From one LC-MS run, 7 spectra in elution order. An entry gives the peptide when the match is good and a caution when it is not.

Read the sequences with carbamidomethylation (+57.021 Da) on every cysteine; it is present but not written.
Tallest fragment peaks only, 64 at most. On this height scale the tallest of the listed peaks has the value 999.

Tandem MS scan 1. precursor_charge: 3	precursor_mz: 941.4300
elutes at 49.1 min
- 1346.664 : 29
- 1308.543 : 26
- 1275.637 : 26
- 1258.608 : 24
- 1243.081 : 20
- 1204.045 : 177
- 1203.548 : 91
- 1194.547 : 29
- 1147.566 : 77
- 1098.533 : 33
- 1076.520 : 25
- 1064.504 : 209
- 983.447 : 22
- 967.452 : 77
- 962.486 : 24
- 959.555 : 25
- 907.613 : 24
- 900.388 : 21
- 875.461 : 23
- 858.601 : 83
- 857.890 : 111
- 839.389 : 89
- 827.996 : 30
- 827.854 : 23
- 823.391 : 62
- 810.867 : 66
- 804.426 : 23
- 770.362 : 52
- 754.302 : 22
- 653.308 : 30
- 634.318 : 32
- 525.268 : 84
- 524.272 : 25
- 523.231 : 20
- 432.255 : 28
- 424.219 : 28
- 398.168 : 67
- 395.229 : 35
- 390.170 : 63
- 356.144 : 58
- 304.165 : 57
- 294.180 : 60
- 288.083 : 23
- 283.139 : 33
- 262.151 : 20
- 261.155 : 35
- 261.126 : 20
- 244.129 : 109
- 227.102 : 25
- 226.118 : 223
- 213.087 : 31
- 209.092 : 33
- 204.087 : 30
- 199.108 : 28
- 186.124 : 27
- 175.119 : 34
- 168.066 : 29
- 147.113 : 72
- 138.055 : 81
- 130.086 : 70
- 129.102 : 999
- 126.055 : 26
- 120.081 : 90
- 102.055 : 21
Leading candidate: DGDKPEETQGKAEKDEPGAWEETFK with an M+1 precursor
Chance of being right: 60%
Could also be: DGDKPEETQ(deam)GKAEKDEPGAWEETFK (prob. 30%)
Deamidation and a 13C precursor both add about 1 Da.
Protein: Neutral alpha-glucosidase AB (GANAB, Q14697)
Fragment annotation under the best match: y1 +K (147.113), y2 +F (294.180), y3 +T (395.229), y4 +E (524.272), y5 +E (653.308), y6 +W (839.389), y8 +GA (967.452), y9 +P (1064.504), y21++ (1203.548), b3 +DGD (288.083), y1-H2O (129.102), y1-NH3 (130.086), y21-H2O++ (1194.547), y22-H2O++ (1258.608), b4-H2O (398.168), b19-NH3++ (983.447), int PGA (226.118), int PEE (356.144), immonium E (102.055), immonium F (120.081), y21++ M+1 (1204.045)

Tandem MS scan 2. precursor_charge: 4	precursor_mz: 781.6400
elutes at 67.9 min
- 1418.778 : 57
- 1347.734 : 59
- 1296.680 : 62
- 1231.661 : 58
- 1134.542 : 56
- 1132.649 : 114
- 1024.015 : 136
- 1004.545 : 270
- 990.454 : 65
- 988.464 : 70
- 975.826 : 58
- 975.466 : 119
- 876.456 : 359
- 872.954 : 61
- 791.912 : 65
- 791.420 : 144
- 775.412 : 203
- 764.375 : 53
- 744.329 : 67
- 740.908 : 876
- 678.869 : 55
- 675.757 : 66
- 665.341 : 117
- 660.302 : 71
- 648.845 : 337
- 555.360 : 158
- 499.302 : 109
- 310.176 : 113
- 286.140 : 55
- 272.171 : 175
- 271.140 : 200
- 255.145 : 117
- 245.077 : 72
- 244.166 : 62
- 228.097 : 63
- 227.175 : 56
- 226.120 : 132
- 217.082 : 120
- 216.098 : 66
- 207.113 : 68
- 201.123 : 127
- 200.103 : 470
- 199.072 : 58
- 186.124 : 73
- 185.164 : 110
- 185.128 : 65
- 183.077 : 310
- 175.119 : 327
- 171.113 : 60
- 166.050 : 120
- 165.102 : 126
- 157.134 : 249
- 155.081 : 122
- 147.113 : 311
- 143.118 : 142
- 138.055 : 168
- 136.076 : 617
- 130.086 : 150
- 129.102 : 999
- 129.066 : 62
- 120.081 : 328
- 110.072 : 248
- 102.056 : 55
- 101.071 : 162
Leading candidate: AQAYQ(deam)TGKDISTNYYASQKKTFEINPR
Chance of being right: 80%
Could also be: AQAYQTGKDISTNYYASQKKTFEINPR with an M+1 precursor (prob. 10%); AQAYQTGKDISTN(deam)YYASQKKTFEINPR (prob. 5%)
Protein: Endoplasmin (HSP90B1, P14625)
Fragment annotation under the best match: y1 +R (175.119), y2 +P (272.171), y4 +IN (499.302), y6 +FE (775.412), y7 +T (876.456), y8 +K (1004.545), y9 +K (1132.649), y11 +SQ (1347.734), y12 +A (1418.778), y13++ +Y (791.420), y14++ +Y (872.954), y17++ +STN (1024.015), b2 +AQ (200.103), b3 +A (271.140), y2-NH3 (255.145), b2-NH3 (183.077), immonium Q (101.071), immonium E (102.056), immonium F (120.081), immonium Y (136.076)

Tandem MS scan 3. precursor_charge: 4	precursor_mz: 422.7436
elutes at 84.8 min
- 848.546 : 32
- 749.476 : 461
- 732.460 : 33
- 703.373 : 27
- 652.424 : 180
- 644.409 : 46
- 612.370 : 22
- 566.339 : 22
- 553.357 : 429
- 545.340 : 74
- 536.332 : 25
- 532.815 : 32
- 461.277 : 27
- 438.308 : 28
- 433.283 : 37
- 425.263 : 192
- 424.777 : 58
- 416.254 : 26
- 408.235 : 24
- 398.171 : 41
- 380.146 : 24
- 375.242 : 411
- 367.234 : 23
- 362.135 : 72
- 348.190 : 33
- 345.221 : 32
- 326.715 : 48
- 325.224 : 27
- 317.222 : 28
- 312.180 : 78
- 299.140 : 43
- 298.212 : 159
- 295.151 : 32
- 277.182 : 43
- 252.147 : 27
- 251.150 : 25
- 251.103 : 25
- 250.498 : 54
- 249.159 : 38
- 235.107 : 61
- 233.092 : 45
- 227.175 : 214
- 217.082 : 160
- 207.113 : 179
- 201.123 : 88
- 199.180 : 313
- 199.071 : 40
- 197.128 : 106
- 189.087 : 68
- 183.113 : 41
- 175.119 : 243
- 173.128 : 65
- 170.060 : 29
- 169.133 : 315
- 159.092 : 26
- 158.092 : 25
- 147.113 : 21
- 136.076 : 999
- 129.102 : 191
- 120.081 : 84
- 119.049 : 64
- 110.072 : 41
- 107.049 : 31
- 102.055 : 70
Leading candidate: LIAYYSEVPVKLHR
Chance of being right: 99%
Theoretical neutral mass: 1686.9457 Da
Matched intensity: 84%
Bonds covered: 11 of 13
Protein: Matrix-remodeling-associated protein 5 (MXRA5, Q9NR99)
Fragment annotation: y1 +R (175.119), y2 +H (312.180), y3 +L (425.263), y4 +K (553.357), y4++ (277.182), y5 +V (652.424), y5++ (326.715), y6 +P (749.476), y6++ (375.242), y6+++ (250.498), y7 +V (848.546), y7++ (424.777), y9++ +SE (532.815), b2 +LI (227.175), b3 +A (298.212), b4 +Y (461.277), y1-NH3 (158.092), y2-NH3 (295.151), y3-NH3 (408.235), y4-NH3 (536.332), a2 (199.180), a4 (433.283), int VP-CO (169.133), int SE-CO (189.087), int VP (197.128), int SE-H2O (199.071), int AY-CO (207.113), int SE (217.082), int YS-H2O (233.092), int AY (235.107), int YS (251.103), int LH (251.150), int PVK (325.224), int IAY (348.190), int YSE-H2O (362.135), int YSE (380.146), int AYY (398.171), int PVKL (438.308), immonium E (102.055), immonium H (110.072), immonium Y (136.076)

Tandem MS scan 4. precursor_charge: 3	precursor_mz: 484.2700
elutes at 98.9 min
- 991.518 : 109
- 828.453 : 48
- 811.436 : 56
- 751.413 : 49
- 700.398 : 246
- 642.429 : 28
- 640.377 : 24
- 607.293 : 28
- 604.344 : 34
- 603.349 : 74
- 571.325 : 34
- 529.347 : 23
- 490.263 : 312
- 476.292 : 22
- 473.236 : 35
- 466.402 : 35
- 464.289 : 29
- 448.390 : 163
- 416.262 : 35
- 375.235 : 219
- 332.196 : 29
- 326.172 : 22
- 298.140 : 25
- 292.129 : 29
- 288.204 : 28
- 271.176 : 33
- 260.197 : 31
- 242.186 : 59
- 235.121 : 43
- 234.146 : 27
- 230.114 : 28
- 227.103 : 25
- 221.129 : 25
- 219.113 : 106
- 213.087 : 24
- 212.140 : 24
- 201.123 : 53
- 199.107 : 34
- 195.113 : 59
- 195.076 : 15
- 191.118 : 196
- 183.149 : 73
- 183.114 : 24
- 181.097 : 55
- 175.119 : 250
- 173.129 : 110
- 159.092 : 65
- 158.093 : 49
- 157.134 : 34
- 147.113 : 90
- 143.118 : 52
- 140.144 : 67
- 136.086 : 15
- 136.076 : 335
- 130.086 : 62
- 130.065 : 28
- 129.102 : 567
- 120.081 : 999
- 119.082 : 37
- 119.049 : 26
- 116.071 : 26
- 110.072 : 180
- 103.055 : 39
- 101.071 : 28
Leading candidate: FALKYQPIDSIR
Chance of being right: 90%
Theoretical neutral mass: 1449.7980 Da
Matched intensity: 61%
Bonds covered: 10 of 11
Protein: Anoctamin-10 (ANO10, Q9NW15)
Fragment annotation: y1 +R (175.119), y2 +I (288.204), y3 +S (375.235), y4 +D (490.263), y5 +I (603.349), y6 +P (700.398), y7 +Q (828.453), y8 +Y (991.518), b2 +FA (219.113), b3 +L (332.196), b6 +KYQ (751.413), y1-NH3 (158.093), y2-NH3 (271.176), y4-NH3 (473.236), y7-NH3 (811.436), a2 (191.118), int SI-CO (173.129), int SI-H2O (183.114), int SI (201.123), int LK (242.186), int YQ (292.129), int PID (326.172), immonium Q (101.071), immonium F (120.081), immonium Y (136.076)

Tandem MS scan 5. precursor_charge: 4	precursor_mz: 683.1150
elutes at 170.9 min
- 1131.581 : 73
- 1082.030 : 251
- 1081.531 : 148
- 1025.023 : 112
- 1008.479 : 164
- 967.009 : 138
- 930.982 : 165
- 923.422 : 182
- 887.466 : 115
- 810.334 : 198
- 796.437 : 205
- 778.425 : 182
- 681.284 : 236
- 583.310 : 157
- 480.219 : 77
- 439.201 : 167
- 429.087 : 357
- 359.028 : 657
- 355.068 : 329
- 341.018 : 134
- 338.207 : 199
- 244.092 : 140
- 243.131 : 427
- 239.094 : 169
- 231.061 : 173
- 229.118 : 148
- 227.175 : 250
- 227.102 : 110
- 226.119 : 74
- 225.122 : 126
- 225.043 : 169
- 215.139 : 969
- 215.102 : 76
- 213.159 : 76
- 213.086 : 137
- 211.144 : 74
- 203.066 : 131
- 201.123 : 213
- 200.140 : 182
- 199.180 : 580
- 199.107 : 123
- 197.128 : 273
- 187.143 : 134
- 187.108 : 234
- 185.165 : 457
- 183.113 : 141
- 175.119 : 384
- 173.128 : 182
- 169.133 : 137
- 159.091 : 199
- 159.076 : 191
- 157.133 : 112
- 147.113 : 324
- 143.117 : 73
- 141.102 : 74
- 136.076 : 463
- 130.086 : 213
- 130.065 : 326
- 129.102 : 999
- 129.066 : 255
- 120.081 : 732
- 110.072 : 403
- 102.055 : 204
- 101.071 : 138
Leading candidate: EIILVDDASTEEHLKEKLEQYVK
Chance of being right: 60%
Fragment annotation: y1 +K (147.113), y14++ (887.466), y15++ +S (930.982), y18++ +DDA (1081.531), b2 +EI (243.131), y1-H2O (129.102), y1-NH3 (130.086), b2-H2O (225.122), b3-H2O (338.207), b17-H2O++ (967.009), a1 (102.055), a2 (215.139), immonium Q (101.071), immonium H (110.072), immonium Y (136.076), y18++ M+1 (1082.030)

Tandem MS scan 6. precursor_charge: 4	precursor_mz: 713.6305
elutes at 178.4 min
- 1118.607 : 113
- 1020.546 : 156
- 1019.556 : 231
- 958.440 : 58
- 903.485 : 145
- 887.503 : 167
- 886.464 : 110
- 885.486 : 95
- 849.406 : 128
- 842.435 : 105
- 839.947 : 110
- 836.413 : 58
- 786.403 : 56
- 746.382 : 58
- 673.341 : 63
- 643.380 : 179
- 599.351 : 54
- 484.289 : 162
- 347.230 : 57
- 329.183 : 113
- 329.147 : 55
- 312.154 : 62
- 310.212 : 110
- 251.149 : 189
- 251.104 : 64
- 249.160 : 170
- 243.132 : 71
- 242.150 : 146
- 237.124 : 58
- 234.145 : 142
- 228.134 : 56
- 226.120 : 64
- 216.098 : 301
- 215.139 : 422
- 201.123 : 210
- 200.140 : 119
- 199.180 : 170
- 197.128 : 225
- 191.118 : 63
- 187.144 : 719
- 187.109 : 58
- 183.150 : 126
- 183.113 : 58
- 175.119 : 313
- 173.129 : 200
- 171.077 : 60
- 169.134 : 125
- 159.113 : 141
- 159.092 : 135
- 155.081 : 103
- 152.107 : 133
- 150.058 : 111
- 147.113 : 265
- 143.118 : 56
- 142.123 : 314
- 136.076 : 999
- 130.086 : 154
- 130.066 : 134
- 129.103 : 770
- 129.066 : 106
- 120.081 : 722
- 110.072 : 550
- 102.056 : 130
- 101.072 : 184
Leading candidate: LTIYDWDRLTKNDVVGTTYLHLSK
Chance of being right: 90%
Theoretical neutral mass: 2850.4916 Da
Matched intensity: 43%
Bonds covered: 6 of 23
Protein: Myoferlin (MYOF, Q9NZM1)
Fragment annotation: y1 +K (147.113), y2 +S (234.145), y3 +L (347.230), y4 +H (484.289), y9 (1019.556), b2 +LT (215.139), y1-H2O (129.103), y1-NH3 (130.086), b2-H2O (197.128), b3-H2O (310.212), a2 (187.144), int NDV (329.147), immonium H (110.072), immonium Y (136.076), immonium W (159.092)

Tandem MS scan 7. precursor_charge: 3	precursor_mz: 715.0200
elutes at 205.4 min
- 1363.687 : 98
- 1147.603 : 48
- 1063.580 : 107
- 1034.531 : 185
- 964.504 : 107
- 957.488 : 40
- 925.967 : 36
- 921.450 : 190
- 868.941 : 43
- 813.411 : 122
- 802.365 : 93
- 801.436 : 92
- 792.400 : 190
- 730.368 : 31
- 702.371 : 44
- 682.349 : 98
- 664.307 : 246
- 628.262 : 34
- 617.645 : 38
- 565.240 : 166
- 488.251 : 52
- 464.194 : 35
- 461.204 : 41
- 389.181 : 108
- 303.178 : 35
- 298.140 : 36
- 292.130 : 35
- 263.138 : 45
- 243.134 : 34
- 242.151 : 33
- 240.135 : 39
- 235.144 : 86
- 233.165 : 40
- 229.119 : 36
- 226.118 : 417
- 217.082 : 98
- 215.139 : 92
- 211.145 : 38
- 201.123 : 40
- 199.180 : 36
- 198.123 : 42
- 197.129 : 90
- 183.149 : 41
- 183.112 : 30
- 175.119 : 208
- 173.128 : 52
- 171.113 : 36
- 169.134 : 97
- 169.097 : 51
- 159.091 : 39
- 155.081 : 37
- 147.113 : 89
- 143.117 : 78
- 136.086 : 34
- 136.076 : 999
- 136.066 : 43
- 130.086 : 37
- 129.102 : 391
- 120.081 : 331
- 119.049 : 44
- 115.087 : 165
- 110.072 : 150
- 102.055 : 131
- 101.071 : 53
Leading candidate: AGYPQYVSEILEKVTCER with an M+1 precursor
Chance of being right: 80%
Could also be: AGYPQ(deam)YVSEILEKVTCER (prob. 5%)
Deamidation and a 13C precursor both add about 1 Da.
Protein: Leucine-rich PPR motif-containing protein, mitochondrial (LRPPRC, P42704)
Fragment annotation under the best match: y1 +R (175.119), y3 +CE (464.194), y4 +T (565.240), y5 +V (664.307), y6 +K (792.400), y7 +E (921.450), y8 +L (1034.531), y9 +I (1147.603), y11 +SE (1363.687), y11++ (682.349), y13++ +YV (813.411), y15++ +PQ (925.967), y15+++ (617.645), b3 +AGY (292.130), b4 +P (389.181), y14-NH3++ (868.941), a2 (101.071), int VT-CO (173.128), int VT-H2O (183.112), int PQ-CO (198.123), int VT (201.123), int EI-CO (215.139), int SE (217.082), int PQ (226.118), int YV-CO (235.144), int EI (243.134), int YV (263.138), int PQYV (488.251), immonium E (102.055), immonium Y (136.076)

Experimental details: Source organism: Homo sapiens. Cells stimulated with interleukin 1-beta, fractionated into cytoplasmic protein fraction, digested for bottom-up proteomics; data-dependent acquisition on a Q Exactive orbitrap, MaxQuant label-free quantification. Experimental condition: material: primary fibroblasts; treatment: interleukin 1-beta; extract: cytoplasmic fraction; method: Q Exactive, data-dependent, label-free. Protein digestion was performed with trypsin. These are HCD spectra.